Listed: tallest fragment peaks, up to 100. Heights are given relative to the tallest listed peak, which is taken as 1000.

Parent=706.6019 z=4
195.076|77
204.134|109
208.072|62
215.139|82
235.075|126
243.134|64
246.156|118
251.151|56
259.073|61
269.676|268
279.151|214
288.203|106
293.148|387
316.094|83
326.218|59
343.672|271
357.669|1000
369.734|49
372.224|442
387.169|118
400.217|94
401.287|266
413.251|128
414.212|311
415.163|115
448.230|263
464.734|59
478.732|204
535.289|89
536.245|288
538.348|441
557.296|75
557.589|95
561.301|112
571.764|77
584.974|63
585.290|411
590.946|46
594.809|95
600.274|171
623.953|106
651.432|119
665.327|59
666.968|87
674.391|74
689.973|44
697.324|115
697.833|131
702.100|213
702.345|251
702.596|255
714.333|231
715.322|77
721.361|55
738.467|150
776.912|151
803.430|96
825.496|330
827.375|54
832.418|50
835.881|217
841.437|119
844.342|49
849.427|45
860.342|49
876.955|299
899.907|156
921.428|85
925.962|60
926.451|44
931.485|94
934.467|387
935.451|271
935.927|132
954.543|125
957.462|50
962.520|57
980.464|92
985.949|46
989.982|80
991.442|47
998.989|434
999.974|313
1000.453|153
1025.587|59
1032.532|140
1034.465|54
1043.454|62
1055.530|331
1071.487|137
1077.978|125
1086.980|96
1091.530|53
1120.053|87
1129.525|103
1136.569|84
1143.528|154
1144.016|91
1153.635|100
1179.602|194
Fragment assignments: 288.203 y2 +IR; 401.287 y3 +L; 538.348 y4 +H; 269.676 y4++; 651.432 y5 +L; 326.218 y5++; 738.467 y6 +S; 369.734 y6++; 825.496 y7 +S; 413.251 y7++; 954.543 y8 +E; 1153.635 y10 +QA; 776.912 y14++; 841.437 y15++ +E; 876.955 y16++ +A; 584.974 y16+++; 934.467 y17++ +D; 998.989 y18++ +E; 1055.530 y19++ +L; 1120.053 y20++ +E; 448.230 b3 +RYQ; 585.290 b4 +H; 293.148 b4++; 714.333 b5 +E; 357.669 b5++; 414.212 b6++ +L; 478.732 b7++ +E; 1071.487 b8 +D; 536.245 b8++; 571.764 b9++ +A; 835.881 b14++; 557.589 b14+++; 899.907 b15++ +Q; 600.274 b15+++; 623.953 b16+++ +A; 666.968 b17+++ +E; 1086.980 b19++ +SS; 1143.528 b20++ +L; 925.962 y17-NH3++; 989.982 y18-H2O++; 827.375 b14-NH3++; 991.442 b17-NH3++; 1034.465 b18-H2O++; 1077.978 b19-H2O++; 557.296 a4; 702.100 prec-H2O++++; 702.345 prec-NH3++++; 215.139 internal EL-CO; 243.134 internal EL; 251.151 internal LH; 702.596 prec-NH3++++ isotope
Top candidate: RYQHELEDAEGRADQAESSLHLIR
Probability correct: 0.99
Also possible: n/a
Elemental formula: C118H187N39O42 | Monoisotopic mass: 2822.3696 Da | Error: +3.2 ppm | Share of listed intensity explained: 65% | Cleavages seen: 17 of 23 | Protein match: Paramyosin (unc-15, P10567) | Taxon: Caenorhabditis elegans | Precursor neutral mass: 2822.378 Da | Residues the ladder does not order: R1-Q3, G11-D14, I23-R24
Apparently also in the isolation window: SM[Oxidation]FTQEISLDAR, charge 2, m/z 707.34; its peaks: 235.075 b2; 246.156 y2; 561.301 y5; 803.430 y7; 931.485 y8; 1032.532 y9; 1179.602 y10

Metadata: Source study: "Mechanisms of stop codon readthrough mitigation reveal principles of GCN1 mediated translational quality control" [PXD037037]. Species listed for the study: Caenorhabditis elegans and Homo sapiens. The digest was prepared with trypsin. Instrument: Q Exactive HF; fragmentation: HCD.